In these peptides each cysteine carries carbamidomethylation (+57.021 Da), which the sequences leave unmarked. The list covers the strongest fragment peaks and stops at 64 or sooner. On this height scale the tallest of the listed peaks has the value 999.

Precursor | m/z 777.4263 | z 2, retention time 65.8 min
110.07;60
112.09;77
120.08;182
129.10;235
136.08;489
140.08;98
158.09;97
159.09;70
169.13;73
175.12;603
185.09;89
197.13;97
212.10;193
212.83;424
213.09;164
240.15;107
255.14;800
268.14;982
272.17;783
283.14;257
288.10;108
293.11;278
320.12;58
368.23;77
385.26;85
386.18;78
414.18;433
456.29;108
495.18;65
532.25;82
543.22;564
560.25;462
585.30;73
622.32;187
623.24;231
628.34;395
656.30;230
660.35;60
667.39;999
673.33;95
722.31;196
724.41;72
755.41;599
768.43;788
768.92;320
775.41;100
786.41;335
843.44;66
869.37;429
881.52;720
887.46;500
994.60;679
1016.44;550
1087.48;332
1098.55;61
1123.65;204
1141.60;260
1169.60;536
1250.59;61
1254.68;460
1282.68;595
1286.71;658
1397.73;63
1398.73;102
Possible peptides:
1. (pyro)-QRYEILTPNAIPR | very high
Molecular formula: C70H112N20O20 | Calculated mass: 1552.8362 Da | Mass error: +1.2 ppm | Matched intensity: 72% | Source protein: Myosin motor domain-containing protein (DPMN_026642, A0A9D4RDQ0) | Location: 619-631 | Protein's organism: Dreissena polymorpha | Neutral mass: 1552.838 Da | Order not shown by the fragments: Q1-R2, P8-N9
Ion assignments:
110.07;60 <unknown>
112.09;77 <immonium R-NH3>
120.08;182 <unknown>
129.10;235 <unknown>
136.08;489 <immonium Y>
140.08;98 <unknown>
158.09;97 <y1-NH3>
159.09;70 <unknown>
169.13;73 <unknown>
175.12;603 <y1>
185.09;89 <unknown>
197.13;97 <unknown>
212.10;193 <internal PN>
212.83;424 <unknown>
213.09;164 <unknown>
240.15;107 <a2>
255.14;800 <y2-NH3>
268.14;982 <b2>
272.17;783 <y2>
283.14;257 <internal PNA>
288.10;108 <unknown>
293.11;278 <internal YE>
320.12;58 <unknown>
368.23;77 <y3-NH3>
385.26;85 <y3>
386.18;78 <unknown>
414.18;433 <b3-NH3>
456.29;108 <y4>
495.18;65 <unknown>
532.25;82 <unknown>
543.22;564 <b4-NH3>
560.25;462 <b4>
585.30;73 <b10^2>
622.32;187 <unknown>
623.24;231 <unknown>
628.34;395 <unknown>
656.30;230 <b5-NH3>
660.35;60 <unknown>
667.39;999 <y6>
673.33;95 <b5>
722.31;196 <unknown>
724.41;72 <unknown>
755.41;599 <unknown>
768.43;788 <y7>
768.92;320 <prec-NH3^2>
775.41;100 <unknown>
786.41;335 <b6>
843.44;66 <unknown>
869.37;429 <unknown>
881.52;720 <y8>
887.46;500 <b7>
994.60;679 <y9>
1016.44;550 <unknown>
1087.48;332 <unknown>
1098.55;61 <b9>
1123.65;204 <y10>
1141.60;260 <a10>
1169.60;536 <b10>
1250.59;61 <unknown>
1254.68;460 <a11>
1282.68;595 <b11>
1286.71;658 <y11>
1397.73;63 <unknown>
1398.73;102 <unknown>
Probably mixed in: MSSYAFFVQCCR (2+), giving 495.18 -> y3; 722.31 -> y5; 1016.44 -> y7; 1087.48 -> y8

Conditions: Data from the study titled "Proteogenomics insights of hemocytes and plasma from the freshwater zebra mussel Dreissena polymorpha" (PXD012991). Organism: Dreissena polymorpha. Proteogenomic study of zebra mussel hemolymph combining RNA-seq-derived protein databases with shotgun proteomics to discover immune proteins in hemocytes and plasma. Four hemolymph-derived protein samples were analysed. Digestion was done with trypsin. Spectra were acquired on Q Exactive.